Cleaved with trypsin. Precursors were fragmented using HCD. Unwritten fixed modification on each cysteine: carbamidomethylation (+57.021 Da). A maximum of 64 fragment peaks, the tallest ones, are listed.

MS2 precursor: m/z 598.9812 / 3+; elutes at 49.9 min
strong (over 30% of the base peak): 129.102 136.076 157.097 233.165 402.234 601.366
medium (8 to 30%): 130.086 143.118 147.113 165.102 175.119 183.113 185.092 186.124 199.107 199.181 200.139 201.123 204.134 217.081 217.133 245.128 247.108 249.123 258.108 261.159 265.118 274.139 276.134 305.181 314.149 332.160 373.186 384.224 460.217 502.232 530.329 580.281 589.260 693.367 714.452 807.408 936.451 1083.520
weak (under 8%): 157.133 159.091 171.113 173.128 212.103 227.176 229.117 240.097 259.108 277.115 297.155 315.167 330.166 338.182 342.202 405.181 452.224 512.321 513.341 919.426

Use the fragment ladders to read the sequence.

Precursor record: m/z 598.9812 | charge 3+ | neutral mass 1793.922 Da.

y series (read from the C-terminus; start 19.018, water plus a proton):
y1 147.113: +128.095 = K
y2 204.134: +57.021 = G
y3 305.181: +101.047 = T
y4 402.234: +97.053 = P
y5 530.329: +128.095 = K
y6 601.366: +71.037 = A
y7 714.452: +113.086 = L/I
The whole peptide (MH+) lies 1080.48 above the last y ion, matching residues left unassigned

b-ion series, N-terminus onward, starting at 1.007 (a proton):
b2 185.092: +184.085 = perhaps P + S (order unknown)
b3 332.160: +147.068 = F
b4 460.217: +128.057 = Q
b5 589.260: +129.043 = E

Between the cleavages of b 589.260 and y 714.452, by the precursor mass: 492.22 = residues left unassigned

Combined: {184.085}FQE{492.22}LAKPTGK. These steps give only the mass of each gap. Mass does not tell L from I, so L stands for either.

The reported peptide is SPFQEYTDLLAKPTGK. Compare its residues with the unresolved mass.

Gap 184.085 -> SP (184.085)
Gap 492.22 -> YTDL (492.222)
The whole peptide comes to 1793.920 Da, against 1793.922 measured.

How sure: 99%
Peak labels: 129.102: y1-H2O, 130.086: y1-NH3, 136.076: imm(Y), 147.113: y1, 157.097: a2, 171.113: internal-PT-CO, 185.092: b2, 186.124: y2-H2O, 199.107: internal-PT, 199.181: internal-LL-CO, 200.139: internal-AK, 201.123: internal-DL-CO, 204.134: y2, 217.081: internal-TD, 217.133: internal-PF-CO, 227.176: internal-LL, 229.117: internal-DL, 240.097: internal-QE-H2O, 245.128: internal-PF, 247.108: internal-YT-H2O, 258.108: internal-QE, 265.118: internal-YT, 276.134: internal-FQ, 305.181: y3, 314.149: b3-H2O, 330.166: internal-TDL, 332.160: b3, 342.202: internal-DLL, 373.186: internal-PFQ, 384.224: y4-H2O, 402.234: y4, 460.217: b4, 502.232: internal-PFQE, 512.321: y5-H2O, 530.329: y5, 589.260: b5, 601.366: y6, 714.452: y7
Probable second peptide in the scan: IFENLQNYR [z=2] - 175.119: y1, 261.159: b2, 338.182: y2, 452.224: y3, 580.281: y4, 693.367: y5, 807.408: y6, 936.451: y7, 1083.520: y8